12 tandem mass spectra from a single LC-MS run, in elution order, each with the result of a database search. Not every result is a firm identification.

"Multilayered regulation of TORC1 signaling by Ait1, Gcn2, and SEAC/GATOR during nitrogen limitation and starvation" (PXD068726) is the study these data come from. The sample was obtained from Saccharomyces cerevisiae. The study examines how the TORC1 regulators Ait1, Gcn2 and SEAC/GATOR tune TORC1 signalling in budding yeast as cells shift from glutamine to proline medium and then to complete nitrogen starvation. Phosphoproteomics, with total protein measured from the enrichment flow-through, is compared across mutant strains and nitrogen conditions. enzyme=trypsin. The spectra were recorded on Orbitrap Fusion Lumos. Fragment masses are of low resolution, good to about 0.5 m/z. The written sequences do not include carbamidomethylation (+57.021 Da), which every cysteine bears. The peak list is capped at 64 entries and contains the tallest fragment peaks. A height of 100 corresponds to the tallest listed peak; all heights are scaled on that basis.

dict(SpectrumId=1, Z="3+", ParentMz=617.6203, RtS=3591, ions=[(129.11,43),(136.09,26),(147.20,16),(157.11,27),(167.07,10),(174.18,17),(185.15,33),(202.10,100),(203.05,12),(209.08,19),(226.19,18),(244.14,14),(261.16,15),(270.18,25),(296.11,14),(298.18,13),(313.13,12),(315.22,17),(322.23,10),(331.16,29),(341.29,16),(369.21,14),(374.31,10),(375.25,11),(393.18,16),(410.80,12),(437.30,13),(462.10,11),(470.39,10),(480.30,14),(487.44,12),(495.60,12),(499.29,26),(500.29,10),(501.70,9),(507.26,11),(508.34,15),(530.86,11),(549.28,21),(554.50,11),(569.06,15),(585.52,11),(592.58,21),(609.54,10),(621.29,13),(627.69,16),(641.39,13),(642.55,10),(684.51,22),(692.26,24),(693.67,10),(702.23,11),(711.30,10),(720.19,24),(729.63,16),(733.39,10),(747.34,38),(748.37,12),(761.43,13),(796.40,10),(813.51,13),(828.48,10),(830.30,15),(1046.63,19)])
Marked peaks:
- 129.11: y1-H2O
- 147.20: y1
- 174.18: a2
- 185.15: b2-NH3
- 202.10: b2
- 244.14: y2-NH3
- 261.16: y2
- 298.18: b3-NH3
- 315.22: b3
- 369.21: b4-NH3
- 374.31: y7++
- 375.25: y3
- 462.10: y4 or b9++
- 499.29: b5
- 500.29: b5 13C
- 549.28: y5
- 641.39: y11++
- 684.51: y13-H3PO4++
- 733.39: y13++
- 747.34: y7
- 748.37: y7 13C
Best hit: SNIALAHSET[Phospho]PTSSNNK (0.90); SNIALAHS[Phospho]ETPTSSNNK (0.10)
The doubt is over which residue is modified.
Error: +9.9 ppm

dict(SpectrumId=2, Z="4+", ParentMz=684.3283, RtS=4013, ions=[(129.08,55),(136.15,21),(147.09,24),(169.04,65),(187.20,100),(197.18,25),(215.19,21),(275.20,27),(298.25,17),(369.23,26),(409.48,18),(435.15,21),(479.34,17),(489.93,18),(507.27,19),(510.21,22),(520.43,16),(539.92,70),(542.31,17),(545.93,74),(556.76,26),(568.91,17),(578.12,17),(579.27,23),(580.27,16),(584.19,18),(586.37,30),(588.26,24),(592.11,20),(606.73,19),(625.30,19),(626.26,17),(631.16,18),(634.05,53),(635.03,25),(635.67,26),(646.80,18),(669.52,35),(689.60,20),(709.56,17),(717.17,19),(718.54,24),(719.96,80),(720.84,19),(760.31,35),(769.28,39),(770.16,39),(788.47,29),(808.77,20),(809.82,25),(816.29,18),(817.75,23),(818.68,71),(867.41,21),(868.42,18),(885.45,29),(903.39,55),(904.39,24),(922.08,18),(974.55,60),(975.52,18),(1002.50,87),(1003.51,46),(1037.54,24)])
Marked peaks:
- 129.08: y1-H2O
- 147.09: y1
- 187.20: a2
- 197.18: b2-H2O
- 215.19: b2
- 275.20: y2
- 479.34: y13+++
- 539.92: y9++
- 545.93: y15+++ or y16-H3PO4+++
- 588.26: y5
- 634.05: y12-H3PO4++
- 669.52: y13-H3PO4++
- 718.54: y13++
- 719.96: y14-H3PO4++
- 769.28: y14++
- 816.29: b7
- 818.68: y15++
- 867.41: y16++ or y17-H3PO4++
- 885.45: b8-H2O
- 903.39: b8
- 904.39: b8 13C
- 1002.50: b9
- 1003.51: b9 13C
- 1037.54: y10-H3PO4
Best hit: DVDDNRTSVPVTATQGS[Phospho]GHEDVVKK (0.70); DVDDNRTSVPVTAT[Phospho]QGSGHEDVVKK (0.25)
The doubt is over which residue is modified.

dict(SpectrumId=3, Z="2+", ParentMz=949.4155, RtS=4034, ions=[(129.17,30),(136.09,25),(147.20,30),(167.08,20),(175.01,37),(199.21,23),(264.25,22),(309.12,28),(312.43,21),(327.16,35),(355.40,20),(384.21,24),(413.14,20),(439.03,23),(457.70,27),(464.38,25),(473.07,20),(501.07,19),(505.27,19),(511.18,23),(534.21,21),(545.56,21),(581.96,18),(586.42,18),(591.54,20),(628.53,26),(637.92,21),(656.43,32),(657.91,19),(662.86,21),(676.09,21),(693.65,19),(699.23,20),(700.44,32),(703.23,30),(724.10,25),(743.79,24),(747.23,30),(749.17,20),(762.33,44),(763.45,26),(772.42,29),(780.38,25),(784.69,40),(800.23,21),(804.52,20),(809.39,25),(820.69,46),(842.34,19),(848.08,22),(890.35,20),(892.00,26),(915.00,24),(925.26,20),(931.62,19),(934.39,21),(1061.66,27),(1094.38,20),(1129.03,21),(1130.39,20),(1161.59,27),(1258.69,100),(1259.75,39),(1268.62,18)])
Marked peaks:
- 136.09: imm Y
- 175.01: y1
- 199.21: b2-H2O
- 327.16: b3-H2O
- 384.21: b4-H2O
- 473.07: b5
- 749.17: y13++
- 762.33: y6
- 763.45: y6 13C
- 890.35: y7
- 934.39: b9-NH3
- 1161.59: y10
- 1258.69: y11
- 1259.75: y11 13C
Best hit: ESQGAS[Phospho]PTLGQSEAYHR (0.95)
Error: +8.5 ppm

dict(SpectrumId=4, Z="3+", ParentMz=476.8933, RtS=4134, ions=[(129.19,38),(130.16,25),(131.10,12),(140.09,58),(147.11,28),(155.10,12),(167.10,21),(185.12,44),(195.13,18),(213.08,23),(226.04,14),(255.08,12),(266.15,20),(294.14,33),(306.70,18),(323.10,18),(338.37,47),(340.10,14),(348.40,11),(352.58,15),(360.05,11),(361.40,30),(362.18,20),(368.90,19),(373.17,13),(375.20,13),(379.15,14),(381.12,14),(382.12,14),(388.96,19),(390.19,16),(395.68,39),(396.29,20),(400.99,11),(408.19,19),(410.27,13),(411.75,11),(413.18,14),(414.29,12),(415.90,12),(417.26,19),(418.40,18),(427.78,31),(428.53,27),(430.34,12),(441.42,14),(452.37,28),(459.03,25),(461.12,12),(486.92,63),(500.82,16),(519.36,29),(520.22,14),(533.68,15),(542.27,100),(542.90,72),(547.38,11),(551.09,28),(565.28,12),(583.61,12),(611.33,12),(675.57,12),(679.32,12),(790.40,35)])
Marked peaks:
- 129.19: y1-H2O
- 147.11: y1
- 213.08: b2-H2O
- 294.14: y2
- 338.37: y5++
- 395.68: y6++
- 452.37: y7++
- 486.92: y8-H3PO4++
- 519.36: y4 or b9-H3PO4++
- 790.40: y6
Best hit: ETQS[Phospho]LDRPQFK (0.90); ET[Phospho]QSLDRPQFK (0.10)
The doubt is over which residue is modified.
Error: +9.4 ppm

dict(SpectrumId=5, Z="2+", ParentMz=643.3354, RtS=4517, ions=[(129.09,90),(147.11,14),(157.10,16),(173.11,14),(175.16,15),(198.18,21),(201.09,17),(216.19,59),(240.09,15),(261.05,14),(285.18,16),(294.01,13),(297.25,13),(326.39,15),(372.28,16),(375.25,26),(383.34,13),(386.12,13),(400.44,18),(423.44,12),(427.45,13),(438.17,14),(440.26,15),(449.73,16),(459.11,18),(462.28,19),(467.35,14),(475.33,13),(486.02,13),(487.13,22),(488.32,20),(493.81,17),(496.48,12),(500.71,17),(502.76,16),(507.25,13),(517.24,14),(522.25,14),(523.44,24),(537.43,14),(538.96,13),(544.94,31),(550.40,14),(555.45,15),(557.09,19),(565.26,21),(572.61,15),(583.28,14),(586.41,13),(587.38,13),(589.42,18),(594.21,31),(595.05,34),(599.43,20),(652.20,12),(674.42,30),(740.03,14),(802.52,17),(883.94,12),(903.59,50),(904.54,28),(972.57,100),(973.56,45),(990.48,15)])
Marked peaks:
- 157.10: y1-H2O
- 175.16: y1
- 198.18: b2-H2O
- 216.19: b2
- 285.18: b3-H3PO4
- 375.25: y3
- 488.32: y4
- 587.38: y5
- 674.42: y6
- 802.52: y7
- 903.59: y8
- 904.54: y8 13C
- 972.57: y9-H3PO4
- 973.56: y9-H3PO4 13C
Best hit: SKS[Phospho]TQSVLSLR (0.80); S[Phospho]KSTQSVLSLR (0.15)
The doubt is over which residue is modified.

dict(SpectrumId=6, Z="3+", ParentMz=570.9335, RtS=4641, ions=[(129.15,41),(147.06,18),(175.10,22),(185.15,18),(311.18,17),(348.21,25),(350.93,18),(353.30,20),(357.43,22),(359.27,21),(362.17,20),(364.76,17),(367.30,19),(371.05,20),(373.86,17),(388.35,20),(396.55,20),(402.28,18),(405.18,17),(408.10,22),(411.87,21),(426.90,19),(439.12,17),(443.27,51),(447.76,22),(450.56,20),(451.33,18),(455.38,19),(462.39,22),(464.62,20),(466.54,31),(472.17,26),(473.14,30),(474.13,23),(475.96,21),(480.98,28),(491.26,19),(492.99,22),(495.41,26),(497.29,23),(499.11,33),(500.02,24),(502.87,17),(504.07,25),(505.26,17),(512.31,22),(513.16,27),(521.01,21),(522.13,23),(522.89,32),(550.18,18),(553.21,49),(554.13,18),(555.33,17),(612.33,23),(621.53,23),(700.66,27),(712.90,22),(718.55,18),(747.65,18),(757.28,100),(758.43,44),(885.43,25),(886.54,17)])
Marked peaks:
- 175.10: y1
- 359.27: y3
- 364.76: b7-H3PO4++
- 443.27: y8++
- 474.13: y4
- 497.29: b9-H2O++
- 621.53: y11++
- 757.28: y7
- 758.43: y7 13C
- 885.43: y8
- 886.54: y8 13C
Best hit: TS[Phospho]SNNELKGPEDLAR (0.45); TSS[Phospho]NNELKGPEDLAR (0.30); T[Phospho]SSNNELKGPEDLAR (0.25)
The doubt is over which residue is modified.

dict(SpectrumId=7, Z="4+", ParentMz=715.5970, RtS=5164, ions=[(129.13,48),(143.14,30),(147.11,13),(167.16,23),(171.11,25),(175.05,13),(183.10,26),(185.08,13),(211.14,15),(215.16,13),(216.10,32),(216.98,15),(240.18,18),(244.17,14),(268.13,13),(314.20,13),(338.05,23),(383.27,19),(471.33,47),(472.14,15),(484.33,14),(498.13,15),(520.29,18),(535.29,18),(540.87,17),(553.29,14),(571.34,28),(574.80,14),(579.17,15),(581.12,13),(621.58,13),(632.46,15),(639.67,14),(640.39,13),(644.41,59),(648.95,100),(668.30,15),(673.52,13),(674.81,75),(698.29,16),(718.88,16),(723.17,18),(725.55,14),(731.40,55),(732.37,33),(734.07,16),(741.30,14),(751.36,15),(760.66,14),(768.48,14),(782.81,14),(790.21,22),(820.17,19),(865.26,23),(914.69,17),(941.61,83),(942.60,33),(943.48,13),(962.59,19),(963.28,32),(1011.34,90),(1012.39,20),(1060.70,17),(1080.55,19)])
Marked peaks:
- 143.14: a2
- 171.11: b2
- 175.05: y1
- 240.18: b3-H3PO4
- 338.05: b3
- 471.33: y8++
- 535.29: y9++
- 553.29: b6-H3PO4
- 644.41: y5
- 731.40: y6
- 732.37: y6 13C
- 741.30: b8-H3PO4
- 751.36: y13++
- 820.17: y14++ or b23+++
- 941.61: y8
- 942.60: y8 13C
- 962.59: y17++
- 1011.34: y18++
Best hit: AVS[Phospho]PTDSTPPSTHTEDSKPISEINLR (0.85); AVSPTDST[Phospho]PPSTHTEDSKPISEINLR (0.05)
The doubt is over which residue is modified.
Error: +8.9 ppm

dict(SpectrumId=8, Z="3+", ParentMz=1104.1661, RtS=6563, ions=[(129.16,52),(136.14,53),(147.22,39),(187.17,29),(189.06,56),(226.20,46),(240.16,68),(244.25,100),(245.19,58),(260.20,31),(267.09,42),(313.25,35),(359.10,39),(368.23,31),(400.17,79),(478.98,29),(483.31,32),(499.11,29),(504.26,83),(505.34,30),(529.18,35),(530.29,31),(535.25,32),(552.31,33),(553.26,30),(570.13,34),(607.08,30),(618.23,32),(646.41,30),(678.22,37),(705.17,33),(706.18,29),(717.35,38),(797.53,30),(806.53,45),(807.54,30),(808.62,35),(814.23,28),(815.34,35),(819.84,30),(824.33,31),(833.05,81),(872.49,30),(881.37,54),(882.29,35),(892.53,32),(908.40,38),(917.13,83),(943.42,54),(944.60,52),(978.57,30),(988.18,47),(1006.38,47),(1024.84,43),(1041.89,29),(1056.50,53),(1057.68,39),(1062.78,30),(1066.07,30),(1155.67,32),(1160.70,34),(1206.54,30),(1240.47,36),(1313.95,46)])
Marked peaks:
- 147.22: y1
- 189.06: b2
- 260.20: y2
- 359.10: b4-H2O
- 504.26: y4
- 505.34: y4 13C
- 618.23: y5
- 806.53: y7
- 807.54: y7 13C
- 833.05: y14++
- 872.49: y15-H2O++
- 881.37: y15++
- 892.53: b16++
- 917.13: y16++
- 943.42: y8
- 1056.50: y9
- 1057.68: y9 13C
- 1155.67: y10
Best hit: STSTNDFSENS[Phospho]LDAPHDQEVIHTSNPFLK (0.40); STSTNDFS[Phospho]ENSLDAPHDQEVIHTSNPFLK (0.30); STST[Phospho]NDFSENSLDAPHDQEVIHTSNPFLK (0.20); STS[Phospho]TNDFSENSLDAPHDQEVIHTSNPFLK (0.05)
The doubt is over which residue is modified.

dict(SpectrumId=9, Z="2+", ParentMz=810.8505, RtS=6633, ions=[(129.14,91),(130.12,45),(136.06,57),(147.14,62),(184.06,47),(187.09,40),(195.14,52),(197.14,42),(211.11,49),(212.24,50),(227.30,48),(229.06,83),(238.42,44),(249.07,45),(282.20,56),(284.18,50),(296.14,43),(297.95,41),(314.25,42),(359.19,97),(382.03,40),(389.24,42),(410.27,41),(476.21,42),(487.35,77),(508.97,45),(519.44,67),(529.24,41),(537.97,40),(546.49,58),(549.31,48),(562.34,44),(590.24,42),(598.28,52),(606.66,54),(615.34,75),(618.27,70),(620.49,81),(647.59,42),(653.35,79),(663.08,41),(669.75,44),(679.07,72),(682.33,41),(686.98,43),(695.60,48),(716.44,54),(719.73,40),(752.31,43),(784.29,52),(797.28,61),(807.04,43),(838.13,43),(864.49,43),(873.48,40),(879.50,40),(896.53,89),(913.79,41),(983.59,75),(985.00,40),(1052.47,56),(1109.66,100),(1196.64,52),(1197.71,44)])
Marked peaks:
- 211.11: b2-H2O
- 229.06: b2
- 297.95: b3-H3PO4
- 359.19: y3
- 487.35: y4
- 529.24: b6-H3PO4
- 615.34: y5
- 896.53: y8-H3PO4
- 983.59: y9-H3PO4
Best hit: NNS[Phospho]GSSVS[Phospho]LQQLAR (0.60); NNSGS[Phospho]SVS[Phospho]LQQLAR (0.30)
The doubt is over which residue is modified.

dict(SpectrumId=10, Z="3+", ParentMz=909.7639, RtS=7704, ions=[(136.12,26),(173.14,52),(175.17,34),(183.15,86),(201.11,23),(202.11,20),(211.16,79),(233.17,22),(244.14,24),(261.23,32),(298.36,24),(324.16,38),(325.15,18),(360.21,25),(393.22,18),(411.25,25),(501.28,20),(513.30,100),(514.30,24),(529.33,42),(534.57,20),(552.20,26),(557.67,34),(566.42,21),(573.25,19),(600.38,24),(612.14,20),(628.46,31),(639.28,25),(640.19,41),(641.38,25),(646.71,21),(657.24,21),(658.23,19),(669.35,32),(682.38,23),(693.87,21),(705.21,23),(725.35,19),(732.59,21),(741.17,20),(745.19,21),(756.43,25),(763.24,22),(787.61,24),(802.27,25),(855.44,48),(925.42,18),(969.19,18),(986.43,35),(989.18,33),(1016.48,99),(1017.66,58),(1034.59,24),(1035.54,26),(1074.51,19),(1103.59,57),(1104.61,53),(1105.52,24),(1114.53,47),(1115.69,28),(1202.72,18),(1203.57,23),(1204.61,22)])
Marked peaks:
- 136.12: imm Y
- 175.17: y1
- 513.30: y4
- 514.30: y4 13C
- 529.33: b5-H2O
- 600.38: y5
- 657.24: b6-H2O
- 669.35: y6-H3PO4
- 756.43: y7-H3PO4
- 763.24: y13++
- 1016.48: y9-H3PO4
- 1103.59: y10-H3PO4
- 1114.53: y9
- 1115.69: y9 13C
- 1203.57: b11
- 1204.61: b11 13C
Best hit: [Acetyl]-STDNSQKDEGVPLLSPYSS[Phospho]SPQLR (0.50); [Acetyl]-STDNSQKDEGVPLLSPYSSS[Phospho]PQLR (0.25); [Acetyl]-STDNSQKDEGVPLLSPYS[Phospho]SSPQLR (0.10)
The doubt is over which residue is modified.

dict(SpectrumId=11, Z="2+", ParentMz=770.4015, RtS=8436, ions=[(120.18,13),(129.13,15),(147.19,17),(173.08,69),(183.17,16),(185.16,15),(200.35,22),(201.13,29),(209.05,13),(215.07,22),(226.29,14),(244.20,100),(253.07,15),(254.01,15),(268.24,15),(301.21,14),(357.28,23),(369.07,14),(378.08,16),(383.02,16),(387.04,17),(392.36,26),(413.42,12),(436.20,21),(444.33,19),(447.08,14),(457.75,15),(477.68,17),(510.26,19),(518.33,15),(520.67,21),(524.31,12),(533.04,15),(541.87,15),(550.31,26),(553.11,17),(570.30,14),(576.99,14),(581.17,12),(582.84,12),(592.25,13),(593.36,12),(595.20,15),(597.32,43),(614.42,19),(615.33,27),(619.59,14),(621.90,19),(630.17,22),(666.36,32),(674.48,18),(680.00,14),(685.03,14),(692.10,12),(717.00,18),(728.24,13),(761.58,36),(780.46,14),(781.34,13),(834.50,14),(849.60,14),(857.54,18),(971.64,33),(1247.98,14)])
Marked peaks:
- 120.18: imm F
- 129.13: y1-H2O
- 147.19: y1
- 173.08: a2
- 183.17: b2-H2O
- 201.13: b2
- 226.29: y2-H2O
- 244.20: y2
- 357.28: y3
- 444.33: y4
- 597.32: y6-NH3
- 614.42: y6
- 666.36: b6
- 857.54: y8-NH3
- 971.64: y9
Best hit: SLNSS[Phospho]PLFGLSIPK (0.85); SLNS[Phospho]SPLFGLSIPK (0.10)
The doubt is over which residue is modified.
Error: +9.0 ppm

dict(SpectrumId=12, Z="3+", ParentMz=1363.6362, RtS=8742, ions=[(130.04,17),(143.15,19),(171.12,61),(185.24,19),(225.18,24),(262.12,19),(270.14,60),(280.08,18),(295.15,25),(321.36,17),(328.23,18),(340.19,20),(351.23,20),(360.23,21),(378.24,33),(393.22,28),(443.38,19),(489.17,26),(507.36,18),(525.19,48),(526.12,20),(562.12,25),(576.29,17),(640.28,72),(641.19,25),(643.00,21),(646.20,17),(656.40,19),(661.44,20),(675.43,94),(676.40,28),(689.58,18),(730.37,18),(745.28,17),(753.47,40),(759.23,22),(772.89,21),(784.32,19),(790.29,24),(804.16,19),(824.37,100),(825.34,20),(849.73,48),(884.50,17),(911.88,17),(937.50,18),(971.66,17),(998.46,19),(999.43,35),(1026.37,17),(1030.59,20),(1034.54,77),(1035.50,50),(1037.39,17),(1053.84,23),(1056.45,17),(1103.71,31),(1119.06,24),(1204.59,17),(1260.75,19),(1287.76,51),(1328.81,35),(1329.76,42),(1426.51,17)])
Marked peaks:
- 130.04: y1-NH3
- 143.15: a2
- 171.12: b2
- 270.14: b3
- 360.23: y4-H2O
- 378.24: y4
- 525.19: y5
- 526.12: y5 13C
- 640.28: y6
- 641.19: y6 13C
- 753.47: y7
- 824.37: y8
- 825.34: y8 13C
- 937.50: y9
- 1034.54: y10
- 1035.50: y10 13C
- 1103.71: y11-H3PO4
- 1204.59: b11
- 1287.76: b12-H3PO4
- 1328.81: y13-H3PO4
- 1329.76: y12
- 1426.51: y13
Best hit: AVVIDDPPLRQT[Phospho]PEPFDEQSAYNPQS[Phospho]PIAIDFGSSK (0.65); AVVIDDPPLRQTPEPFDEQS[Phospho]AYNPQS[Phospho]PIAIDFGSSK (0.15); AVVIDDPPLRQTPEPFDEQSAY[Phospho]NPQS[Phospho]PIAIDFGSSK (0.05); none of these (0.15)
The doubt is over which residue is modified.